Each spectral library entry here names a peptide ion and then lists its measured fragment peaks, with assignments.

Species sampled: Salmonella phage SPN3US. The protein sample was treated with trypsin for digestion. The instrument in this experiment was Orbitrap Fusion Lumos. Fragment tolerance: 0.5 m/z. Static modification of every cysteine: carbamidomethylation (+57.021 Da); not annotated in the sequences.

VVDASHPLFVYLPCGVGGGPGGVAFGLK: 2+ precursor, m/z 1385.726
110.10[0.372] (imm H)
211.16[0.153]
276.19[0.150]
314.11[0.146] (b3)
317.24[0.397] (y3)
358.20[0.210]
383.22[0.120]
385.27[0.128] (b4)
454.21[0.157] (b5-H2O)
457.19[0.228]
464.29[0.521] (y4)
482.22[0.131]
510.31[0.124]
535.32[0.513] (y5)
553.09[0.141]
563.22[0.363]
564.30[0.160]
581.23[0.821] (a6)
591.17[0.687] (b6-H2O)
609.25[1.000] (b6)
620.25[0.281]
691.41[0.152] (y7)
733.41[0.175]
757.39[0.146]
791.40[0.174] (a8)
819.42[0.292] (b8)
845.48[0.340] (y9)
867.29[0.130]
895.32[0.223]
902.41[0.301] (y10)
938.38[0.214] (a9)
959.48[0.163] (y11)
966.37[0.634] (b9)
1016.47[0.467] (y12)
1037.47[0.182] (a10)
1065.41[0.468] (b10)
1172.50[0.191] (y14)
1228.49[0.316] (b11)
1341.54[0.478] (b12)
1429.65[0.439] (y16)
Chance of being right: 99%